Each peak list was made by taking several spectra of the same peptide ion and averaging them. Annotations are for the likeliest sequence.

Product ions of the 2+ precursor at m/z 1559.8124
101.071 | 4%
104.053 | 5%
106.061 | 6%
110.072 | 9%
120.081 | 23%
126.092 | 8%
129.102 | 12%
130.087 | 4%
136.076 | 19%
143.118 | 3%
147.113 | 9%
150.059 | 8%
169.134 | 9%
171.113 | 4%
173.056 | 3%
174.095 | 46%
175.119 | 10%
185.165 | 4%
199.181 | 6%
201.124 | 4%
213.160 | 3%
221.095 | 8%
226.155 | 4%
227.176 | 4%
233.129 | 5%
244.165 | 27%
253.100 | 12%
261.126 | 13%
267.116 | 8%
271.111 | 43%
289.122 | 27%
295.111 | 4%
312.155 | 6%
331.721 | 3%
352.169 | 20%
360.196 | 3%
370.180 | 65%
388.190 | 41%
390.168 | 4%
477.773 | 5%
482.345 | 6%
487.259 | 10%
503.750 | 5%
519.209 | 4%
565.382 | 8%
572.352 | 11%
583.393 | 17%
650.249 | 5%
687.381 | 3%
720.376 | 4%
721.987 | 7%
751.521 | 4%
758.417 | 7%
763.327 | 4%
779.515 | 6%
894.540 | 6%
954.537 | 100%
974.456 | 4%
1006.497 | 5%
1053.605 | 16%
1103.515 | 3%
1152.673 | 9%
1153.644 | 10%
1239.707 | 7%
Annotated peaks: imm Q at 101.071, imm M at 104.053, imm F at 120.081, y1 at 175.119, y3 at 360.196, y5 at 572.352, y6 at 687.381, y7 at 758.417, y9 at 954.537, y10 at 1053.605, y11 at 1152.673, y12 at 1239.707
Top candidate: DKC[Carbamidomethyl]LFFPTINRENIMSVVPVADVLQGR
P(correct): 0.90
Competing matches: none in contention
Modified residues: carbamidomethylation on C3; Monoisotopic mass: 3117.6103 Da; Bonds covered: 9 of 26

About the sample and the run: Sampled organism(s): Escherichia coli. Ions fragmented via HCD.